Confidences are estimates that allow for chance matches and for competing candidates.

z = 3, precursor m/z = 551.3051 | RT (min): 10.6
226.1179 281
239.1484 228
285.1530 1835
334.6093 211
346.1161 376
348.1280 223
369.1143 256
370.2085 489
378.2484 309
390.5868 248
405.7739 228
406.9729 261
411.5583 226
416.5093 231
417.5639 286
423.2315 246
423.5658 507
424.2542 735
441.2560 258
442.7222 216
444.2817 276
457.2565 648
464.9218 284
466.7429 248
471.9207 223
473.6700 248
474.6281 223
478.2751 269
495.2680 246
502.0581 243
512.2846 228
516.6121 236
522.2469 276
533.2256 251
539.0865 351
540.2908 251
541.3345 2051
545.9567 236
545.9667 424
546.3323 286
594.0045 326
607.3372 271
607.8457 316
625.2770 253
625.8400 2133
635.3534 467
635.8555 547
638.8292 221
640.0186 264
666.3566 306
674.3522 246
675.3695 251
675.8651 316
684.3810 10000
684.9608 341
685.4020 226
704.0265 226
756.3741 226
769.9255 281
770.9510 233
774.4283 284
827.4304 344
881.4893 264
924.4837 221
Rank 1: NGLPGSKAEEKPPTKV
Confidence in the match: highly likely, 90%
Runners-up: -
Chemical formula: C72H122N20O24; Monoisotopic mass: 1650.8941 Da; Intensity explained: 50%; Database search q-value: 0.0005; Protein match: Sodium channel regulatory subunit beta-4 (Scn4b, Q7M729); Species: Mus musculus; Order taken from the database: N1-L3, S6-K11, P13-V16
Peak labels:
226.1179 281 n/a
239.1484 228 n/a
285.1530 1835 b(3)
334.6093 211 n/a
346.1161 376 n/a
348.1280 223 n/a
369.1143 256 n/a
370.2085 489 PGSK internal
378.2484 309 n/a
390.5868 248 n/a
405.7739 228 n/a
406.9729 261 n/a
411.5583 226 n/a
416.5093 231 n/a
417.5639 286 n/a
423.2315 246 n/a
423.5658 507 n/a
424.2542 735 KPPT internal
441.2560 258 n/a
442.7222 216 n/a
444.2817 276 y(4)
457.2565 648 n/a
464.9218 284 n/a
466.7429 248 n/a
471.9207 223 n/a
473.6700 248 n/a
474.6281 223 n/a
478.2751 269 n/a
495.2680 246 n/a
502.0581 243 n/a
512.2846 228 n/a
516.6121 236 n/a
522.2469 276 n/a
533.2256 251 n/a
539.0865 351 n/a
540.2908 251 n/a
541.3345 2051 y(5)
545.9567 236 n/a
545.9667 424 n/a
546.3323 286 n/a
594.0045 326 n/a
607.3372 271 y(11)²⁺
607.8457 316 n/a
625.2770 253 n/a
625.8400 2133 n/a
635.3534 467 n/a
635.8555 547 y(12)²⁺
638.8292 221 n/a
640.0186 264 n/a
666.3566 306 n/a
674.3522 246 n/a
675.3695 251 y(13)-H2O²⁺
675.8651 316 y(13)-NH3²⁺
684.3810 10000 y(13)²⁺
684.9608 341 n/a
685.4020 226 n/a
704.0265 226 n/a
756.3741 226 n/a
769.9255 281 n/a
770.9510 233 n/a
774.4283 284 n/a
827.4304 344 n/a
881.4893 264 n/a
924.4837 221 n/a

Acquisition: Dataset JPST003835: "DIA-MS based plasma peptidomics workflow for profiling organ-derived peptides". Sample from Mus musculus. Experimental condition: material: muscle; extract: endogenous peptide extract. Digestion enzyme: none used. Mass spectrometer: timsTOF HT.